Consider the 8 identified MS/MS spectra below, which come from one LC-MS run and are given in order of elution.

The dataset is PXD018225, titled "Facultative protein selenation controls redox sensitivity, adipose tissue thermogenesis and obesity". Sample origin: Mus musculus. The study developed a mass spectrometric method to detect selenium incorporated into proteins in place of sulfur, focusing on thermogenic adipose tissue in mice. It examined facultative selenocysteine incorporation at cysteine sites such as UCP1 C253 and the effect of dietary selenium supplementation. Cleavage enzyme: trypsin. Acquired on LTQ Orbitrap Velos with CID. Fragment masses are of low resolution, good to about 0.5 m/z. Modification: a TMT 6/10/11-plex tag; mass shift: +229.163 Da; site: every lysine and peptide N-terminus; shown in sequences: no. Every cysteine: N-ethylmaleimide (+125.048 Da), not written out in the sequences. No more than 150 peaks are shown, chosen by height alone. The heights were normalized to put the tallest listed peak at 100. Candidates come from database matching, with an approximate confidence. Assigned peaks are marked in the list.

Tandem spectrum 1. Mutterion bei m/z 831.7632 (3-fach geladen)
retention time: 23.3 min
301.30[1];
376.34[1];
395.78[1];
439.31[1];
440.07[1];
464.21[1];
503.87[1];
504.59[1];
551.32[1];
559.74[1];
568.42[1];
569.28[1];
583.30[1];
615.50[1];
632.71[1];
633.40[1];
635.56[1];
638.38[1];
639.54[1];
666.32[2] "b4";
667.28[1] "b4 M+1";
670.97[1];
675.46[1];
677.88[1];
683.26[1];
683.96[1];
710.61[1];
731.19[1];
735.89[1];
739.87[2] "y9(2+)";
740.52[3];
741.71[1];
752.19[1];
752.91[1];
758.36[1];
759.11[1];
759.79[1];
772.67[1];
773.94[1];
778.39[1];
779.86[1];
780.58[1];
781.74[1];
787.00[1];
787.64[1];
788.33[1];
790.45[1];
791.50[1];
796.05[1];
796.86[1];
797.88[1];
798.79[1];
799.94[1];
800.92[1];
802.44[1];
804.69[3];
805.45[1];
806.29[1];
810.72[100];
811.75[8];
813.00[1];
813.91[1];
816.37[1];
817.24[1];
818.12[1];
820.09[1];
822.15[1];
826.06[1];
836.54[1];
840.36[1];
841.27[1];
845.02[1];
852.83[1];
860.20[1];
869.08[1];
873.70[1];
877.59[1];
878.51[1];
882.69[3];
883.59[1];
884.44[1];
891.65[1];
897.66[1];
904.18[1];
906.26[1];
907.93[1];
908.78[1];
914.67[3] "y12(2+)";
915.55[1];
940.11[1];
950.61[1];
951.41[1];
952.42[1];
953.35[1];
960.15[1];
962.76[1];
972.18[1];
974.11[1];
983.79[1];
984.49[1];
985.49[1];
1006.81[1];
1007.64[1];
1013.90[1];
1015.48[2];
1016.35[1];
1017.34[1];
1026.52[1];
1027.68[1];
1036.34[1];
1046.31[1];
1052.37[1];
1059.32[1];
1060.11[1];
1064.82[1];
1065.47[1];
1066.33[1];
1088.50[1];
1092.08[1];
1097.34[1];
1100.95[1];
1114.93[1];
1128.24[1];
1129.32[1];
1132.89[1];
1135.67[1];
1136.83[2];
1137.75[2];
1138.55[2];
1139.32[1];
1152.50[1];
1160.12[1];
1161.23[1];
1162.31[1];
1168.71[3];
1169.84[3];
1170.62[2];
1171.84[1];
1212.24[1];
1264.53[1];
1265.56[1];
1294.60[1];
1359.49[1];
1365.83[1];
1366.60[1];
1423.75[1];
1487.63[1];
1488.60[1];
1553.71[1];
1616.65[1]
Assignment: AYSDM[+15.9949]SDLTEEESGKK
Confidence in the match: probable, 90%

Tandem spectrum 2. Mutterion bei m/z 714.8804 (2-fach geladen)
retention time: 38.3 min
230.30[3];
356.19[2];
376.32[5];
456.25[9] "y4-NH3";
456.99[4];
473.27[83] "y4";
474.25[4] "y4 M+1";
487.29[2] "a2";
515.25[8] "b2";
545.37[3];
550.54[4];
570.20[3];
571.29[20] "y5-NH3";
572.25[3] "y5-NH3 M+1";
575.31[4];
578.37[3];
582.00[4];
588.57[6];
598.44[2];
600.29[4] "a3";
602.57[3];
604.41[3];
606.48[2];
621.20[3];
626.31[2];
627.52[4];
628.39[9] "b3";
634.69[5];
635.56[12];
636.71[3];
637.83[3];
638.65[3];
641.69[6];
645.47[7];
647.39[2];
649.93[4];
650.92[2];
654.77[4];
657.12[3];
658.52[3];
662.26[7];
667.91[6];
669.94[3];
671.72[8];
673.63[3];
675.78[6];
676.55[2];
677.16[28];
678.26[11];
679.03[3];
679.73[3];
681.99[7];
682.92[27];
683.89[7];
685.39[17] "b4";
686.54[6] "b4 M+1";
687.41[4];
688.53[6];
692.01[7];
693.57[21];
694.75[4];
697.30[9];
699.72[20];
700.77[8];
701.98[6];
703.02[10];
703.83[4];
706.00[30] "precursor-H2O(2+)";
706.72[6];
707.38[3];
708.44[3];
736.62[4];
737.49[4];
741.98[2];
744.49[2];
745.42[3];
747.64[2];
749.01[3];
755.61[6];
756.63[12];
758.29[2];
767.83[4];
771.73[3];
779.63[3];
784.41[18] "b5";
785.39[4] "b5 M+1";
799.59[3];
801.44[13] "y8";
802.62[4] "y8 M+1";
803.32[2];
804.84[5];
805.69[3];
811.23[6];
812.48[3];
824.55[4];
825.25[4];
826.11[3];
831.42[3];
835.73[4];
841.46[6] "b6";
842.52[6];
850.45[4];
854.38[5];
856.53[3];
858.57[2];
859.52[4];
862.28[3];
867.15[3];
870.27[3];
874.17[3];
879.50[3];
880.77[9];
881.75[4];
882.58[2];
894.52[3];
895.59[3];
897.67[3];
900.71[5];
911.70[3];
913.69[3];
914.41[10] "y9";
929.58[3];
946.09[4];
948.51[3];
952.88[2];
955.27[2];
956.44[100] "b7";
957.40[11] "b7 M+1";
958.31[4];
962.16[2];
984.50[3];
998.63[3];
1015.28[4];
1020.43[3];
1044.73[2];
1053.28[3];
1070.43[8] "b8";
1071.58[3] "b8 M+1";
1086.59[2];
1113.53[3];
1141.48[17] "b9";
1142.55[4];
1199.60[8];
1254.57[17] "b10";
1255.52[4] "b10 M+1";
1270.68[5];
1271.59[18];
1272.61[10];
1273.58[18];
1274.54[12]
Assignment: GCLGVGDNALR
Confidence in the match: confident, 99%

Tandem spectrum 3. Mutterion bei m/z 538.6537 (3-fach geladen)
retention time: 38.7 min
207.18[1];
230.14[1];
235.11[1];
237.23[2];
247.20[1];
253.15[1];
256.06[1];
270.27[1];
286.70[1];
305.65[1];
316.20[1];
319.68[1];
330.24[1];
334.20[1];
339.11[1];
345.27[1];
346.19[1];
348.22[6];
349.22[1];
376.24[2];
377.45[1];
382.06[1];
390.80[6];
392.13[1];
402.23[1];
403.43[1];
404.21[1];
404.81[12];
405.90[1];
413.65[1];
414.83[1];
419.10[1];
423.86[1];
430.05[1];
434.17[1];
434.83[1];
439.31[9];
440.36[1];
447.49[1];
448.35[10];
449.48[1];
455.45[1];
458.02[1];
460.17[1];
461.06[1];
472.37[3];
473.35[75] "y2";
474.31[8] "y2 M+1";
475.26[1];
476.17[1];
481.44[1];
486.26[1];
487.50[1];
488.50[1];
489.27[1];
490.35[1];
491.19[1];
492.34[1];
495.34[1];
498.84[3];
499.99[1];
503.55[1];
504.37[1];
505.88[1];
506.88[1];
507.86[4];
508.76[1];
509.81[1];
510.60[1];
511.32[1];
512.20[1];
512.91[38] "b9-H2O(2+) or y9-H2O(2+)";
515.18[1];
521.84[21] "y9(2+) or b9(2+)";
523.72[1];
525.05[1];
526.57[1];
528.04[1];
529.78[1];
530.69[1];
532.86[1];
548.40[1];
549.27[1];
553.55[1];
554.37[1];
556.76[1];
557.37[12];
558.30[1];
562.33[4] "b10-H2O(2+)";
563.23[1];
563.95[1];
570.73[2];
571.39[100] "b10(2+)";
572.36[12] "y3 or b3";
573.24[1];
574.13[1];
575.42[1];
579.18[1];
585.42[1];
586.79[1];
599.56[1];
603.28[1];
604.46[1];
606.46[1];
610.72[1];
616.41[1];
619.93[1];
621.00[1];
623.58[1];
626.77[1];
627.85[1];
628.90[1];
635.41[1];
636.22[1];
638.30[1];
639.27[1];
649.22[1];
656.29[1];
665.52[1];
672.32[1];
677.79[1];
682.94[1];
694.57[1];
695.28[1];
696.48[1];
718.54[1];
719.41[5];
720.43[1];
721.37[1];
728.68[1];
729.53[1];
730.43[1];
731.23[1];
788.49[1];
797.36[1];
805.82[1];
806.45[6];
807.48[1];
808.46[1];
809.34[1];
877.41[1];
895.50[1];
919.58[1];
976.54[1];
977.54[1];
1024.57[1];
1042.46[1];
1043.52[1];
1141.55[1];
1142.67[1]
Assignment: DARPASSAGVPK
Confidence in the match: probable, 90%

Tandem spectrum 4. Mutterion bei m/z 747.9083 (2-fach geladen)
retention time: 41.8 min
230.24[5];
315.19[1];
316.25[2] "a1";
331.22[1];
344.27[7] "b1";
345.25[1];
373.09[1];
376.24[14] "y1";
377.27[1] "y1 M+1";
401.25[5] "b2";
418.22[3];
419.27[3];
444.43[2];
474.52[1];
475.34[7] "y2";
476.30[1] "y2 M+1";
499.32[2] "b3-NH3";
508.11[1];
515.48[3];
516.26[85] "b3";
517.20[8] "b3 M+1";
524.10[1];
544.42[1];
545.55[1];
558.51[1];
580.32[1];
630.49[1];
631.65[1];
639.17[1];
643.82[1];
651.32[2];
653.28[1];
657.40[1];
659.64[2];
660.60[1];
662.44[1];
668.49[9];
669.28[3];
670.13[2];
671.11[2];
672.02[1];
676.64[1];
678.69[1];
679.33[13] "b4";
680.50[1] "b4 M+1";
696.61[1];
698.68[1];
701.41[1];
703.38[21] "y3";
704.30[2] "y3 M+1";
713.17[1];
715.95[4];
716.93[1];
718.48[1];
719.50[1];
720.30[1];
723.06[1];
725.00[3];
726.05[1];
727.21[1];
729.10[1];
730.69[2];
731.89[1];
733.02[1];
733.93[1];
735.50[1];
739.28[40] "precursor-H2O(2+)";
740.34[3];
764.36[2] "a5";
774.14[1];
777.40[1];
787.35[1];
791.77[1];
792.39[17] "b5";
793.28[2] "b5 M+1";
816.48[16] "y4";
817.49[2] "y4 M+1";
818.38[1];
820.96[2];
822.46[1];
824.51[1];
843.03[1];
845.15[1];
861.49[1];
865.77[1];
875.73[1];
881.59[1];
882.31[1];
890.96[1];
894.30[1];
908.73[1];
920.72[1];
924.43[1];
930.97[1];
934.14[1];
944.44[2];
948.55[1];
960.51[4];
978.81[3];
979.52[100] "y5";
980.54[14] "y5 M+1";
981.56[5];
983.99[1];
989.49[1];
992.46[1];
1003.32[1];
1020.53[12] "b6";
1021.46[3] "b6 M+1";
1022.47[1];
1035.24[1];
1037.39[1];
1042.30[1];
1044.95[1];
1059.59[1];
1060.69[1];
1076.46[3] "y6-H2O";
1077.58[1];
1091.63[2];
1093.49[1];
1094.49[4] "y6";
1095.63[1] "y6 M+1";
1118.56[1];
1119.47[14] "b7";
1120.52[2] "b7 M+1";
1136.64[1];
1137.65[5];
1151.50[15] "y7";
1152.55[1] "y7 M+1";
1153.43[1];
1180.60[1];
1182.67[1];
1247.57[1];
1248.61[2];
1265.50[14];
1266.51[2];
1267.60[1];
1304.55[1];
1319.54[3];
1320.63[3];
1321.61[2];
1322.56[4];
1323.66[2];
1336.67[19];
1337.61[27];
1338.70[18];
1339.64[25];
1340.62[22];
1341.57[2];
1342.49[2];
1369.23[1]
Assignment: NGDYLCVK
Confidence in the match: confident, 99%

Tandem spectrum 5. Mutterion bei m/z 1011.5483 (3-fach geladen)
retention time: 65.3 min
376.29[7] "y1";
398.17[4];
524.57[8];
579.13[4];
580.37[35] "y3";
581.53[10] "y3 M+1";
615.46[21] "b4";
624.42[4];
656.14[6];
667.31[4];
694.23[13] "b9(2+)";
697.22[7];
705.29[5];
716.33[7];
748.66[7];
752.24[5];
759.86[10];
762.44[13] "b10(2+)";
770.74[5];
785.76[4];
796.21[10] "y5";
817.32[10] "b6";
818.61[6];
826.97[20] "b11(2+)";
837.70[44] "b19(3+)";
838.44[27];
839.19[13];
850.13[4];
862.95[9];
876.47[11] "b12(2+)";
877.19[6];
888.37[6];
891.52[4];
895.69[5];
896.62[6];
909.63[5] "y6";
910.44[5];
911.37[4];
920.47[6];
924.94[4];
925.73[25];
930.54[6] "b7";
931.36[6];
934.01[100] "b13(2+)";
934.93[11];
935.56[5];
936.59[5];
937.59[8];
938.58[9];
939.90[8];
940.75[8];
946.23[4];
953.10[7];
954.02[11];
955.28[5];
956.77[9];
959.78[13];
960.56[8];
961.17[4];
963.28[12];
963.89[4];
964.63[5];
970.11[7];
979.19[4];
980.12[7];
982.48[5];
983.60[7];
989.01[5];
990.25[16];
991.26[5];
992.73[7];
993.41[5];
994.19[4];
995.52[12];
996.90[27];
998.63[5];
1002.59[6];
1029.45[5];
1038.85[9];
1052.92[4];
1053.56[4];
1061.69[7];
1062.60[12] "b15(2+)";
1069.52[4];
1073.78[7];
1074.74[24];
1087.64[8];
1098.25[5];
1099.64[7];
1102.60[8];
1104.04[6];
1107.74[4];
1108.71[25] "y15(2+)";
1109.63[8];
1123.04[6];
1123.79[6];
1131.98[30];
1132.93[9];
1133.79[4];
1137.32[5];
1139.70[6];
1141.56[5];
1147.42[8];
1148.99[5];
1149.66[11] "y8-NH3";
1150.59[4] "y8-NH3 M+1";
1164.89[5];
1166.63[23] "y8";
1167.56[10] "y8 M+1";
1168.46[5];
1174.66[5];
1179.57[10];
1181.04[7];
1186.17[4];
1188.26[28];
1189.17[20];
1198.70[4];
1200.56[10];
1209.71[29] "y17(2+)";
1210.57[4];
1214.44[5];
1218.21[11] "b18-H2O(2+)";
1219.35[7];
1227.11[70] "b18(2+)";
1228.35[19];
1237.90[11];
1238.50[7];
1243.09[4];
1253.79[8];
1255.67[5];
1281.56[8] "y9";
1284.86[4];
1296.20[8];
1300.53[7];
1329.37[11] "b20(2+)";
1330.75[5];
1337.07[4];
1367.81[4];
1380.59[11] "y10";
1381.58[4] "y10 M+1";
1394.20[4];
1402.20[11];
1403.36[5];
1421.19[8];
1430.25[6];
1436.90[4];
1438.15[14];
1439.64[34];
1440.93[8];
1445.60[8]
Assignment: AAQDSDLVKHEVDQELTDGFK
Confidence in the match: confident, 99%

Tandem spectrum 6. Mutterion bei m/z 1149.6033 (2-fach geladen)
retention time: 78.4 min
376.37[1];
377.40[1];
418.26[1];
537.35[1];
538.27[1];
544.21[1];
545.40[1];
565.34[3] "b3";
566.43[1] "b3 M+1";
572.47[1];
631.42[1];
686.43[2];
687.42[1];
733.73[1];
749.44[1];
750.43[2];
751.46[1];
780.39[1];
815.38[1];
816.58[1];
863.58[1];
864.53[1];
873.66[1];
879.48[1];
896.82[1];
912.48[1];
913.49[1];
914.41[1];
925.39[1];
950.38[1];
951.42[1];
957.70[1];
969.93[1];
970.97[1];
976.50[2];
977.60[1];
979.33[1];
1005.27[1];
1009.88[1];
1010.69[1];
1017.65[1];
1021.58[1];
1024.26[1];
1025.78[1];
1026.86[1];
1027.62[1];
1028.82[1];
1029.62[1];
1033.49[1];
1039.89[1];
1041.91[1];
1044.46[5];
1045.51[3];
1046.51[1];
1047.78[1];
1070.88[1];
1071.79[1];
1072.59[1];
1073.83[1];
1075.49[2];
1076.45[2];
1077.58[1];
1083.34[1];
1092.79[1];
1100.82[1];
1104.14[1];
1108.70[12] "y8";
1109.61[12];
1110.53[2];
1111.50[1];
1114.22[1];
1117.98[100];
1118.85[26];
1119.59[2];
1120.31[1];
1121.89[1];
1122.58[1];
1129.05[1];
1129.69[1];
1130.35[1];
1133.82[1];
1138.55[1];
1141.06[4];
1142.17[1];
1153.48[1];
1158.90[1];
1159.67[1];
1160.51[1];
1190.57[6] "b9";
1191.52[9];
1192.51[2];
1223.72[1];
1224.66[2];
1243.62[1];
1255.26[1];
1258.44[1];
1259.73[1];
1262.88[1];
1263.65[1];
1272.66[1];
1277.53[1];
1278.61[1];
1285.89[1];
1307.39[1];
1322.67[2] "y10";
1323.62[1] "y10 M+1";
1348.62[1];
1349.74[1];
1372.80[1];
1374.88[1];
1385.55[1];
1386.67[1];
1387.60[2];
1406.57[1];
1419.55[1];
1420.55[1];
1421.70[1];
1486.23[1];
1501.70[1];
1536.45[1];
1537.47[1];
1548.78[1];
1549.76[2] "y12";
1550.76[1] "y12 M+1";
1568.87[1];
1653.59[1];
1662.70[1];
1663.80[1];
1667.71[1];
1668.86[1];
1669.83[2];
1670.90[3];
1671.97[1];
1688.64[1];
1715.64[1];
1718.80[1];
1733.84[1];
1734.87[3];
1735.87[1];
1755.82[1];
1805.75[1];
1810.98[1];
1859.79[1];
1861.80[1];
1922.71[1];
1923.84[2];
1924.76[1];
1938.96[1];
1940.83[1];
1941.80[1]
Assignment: MGFPSNIVDSAAENM[+15.9949]IK
Confidence in the match: probable, 90%

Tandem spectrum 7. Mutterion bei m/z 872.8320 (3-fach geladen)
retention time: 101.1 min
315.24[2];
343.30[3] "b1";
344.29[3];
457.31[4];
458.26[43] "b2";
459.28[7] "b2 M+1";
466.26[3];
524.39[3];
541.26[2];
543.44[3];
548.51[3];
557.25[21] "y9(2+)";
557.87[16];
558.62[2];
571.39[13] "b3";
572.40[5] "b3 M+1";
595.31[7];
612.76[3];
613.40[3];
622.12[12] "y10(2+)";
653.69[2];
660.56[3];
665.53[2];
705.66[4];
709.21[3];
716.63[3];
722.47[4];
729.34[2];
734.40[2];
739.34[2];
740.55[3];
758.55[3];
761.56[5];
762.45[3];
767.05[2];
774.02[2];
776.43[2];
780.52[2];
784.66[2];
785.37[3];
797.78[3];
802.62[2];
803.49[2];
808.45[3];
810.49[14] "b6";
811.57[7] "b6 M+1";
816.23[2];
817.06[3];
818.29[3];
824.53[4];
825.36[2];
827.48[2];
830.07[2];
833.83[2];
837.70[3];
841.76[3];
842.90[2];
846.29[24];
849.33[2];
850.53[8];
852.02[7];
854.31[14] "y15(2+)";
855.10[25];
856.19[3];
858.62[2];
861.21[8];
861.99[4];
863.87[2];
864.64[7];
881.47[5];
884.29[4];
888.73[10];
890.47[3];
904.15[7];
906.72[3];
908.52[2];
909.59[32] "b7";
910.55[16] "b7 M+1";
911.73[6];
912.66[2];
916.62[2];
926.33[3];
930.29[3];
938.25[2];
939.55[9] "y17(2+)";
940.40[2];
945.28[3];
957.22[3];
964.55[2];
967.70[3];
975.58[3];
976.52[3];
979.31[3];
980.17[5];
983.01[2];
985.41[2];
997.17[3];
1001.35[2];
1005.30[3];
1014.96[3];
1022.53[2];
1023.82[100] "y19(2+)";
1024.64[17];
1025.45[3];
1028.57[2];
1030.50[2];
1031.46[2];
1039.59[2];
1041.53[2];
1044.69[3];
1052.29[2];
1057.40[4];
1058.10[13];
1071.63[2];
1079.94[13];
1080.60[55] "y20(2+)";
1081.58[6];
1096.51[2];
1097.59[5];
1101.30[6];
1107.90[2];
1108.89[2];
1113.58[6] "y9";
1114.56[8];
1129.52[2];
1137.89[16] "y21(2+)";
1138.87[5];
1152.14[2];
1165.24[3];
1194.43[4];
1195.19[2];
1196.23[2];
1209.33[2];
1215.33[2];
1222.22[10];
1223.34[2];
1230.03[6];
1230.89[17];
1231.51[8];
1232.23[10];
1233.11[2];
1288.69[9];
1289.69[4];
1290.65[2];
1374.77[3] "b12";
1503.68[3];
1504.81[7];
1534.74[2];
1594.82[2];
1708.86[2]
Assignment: LDIPAAVPPAAEEPSFLQPLRR
Confidence in the match: probable, 90%

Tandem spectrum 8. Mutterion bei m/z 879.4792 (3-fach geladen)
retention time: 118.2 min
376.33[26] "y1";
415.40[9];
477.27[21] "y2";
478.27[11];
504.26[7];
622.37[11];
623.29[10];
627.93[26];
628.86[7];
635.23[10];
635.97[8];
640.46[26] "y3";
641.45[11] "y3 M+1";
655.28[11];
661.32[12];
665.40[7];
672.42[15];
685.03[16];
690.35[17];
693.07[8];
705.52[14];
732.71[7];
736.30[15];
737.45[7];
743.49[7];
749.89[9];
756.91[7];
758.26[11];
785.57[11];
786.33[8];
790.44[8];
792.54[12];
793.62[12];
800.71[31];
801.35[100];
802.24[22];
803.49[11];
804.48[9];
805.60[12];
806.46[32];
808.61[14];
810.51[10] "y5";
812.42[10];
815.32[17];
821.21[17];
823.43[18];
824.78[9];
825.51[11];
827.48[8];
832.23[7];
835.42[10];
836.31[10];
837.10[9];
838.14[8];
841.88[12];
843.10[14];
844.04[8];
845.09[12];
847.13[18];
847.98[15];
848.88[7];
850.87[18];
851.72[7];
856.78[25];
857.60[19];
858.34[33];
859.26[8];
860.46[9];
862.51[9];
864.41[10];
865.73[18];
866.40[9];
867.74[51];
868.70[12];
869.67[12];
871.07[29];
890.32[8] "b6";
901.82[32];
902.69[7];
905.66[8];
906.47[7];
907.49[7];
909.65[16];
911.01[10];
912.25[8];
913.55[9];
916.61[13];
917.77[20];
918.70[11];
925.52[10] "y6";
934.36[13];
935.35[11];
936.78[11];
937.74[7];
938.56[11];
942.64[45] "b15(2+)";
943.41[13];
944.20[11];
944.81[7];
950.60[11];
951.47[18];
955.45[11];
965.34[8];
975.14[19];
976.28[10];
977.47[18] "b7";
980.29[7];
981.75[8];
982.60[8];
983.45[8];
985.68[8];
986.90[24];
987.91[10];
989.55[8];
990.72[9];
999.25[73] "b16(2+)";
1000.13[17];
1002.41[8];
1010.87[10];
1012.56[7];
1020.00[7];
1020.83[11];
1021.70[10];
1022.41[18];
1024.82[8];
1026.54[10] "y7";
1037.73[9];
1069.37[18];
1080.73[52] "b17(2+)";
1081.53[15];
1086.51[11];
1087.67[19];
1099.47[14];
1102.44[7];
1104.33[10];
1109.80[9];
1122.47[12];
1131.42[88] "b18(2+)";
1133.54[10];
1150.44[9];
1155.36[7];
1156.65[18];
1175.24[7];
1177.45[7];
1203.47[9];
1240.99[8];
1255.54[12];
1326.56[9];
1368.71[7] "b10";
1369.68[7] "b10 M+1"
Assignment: FTPTLTSEYVELTDGLYTK
Confidence in the match: probable, 90%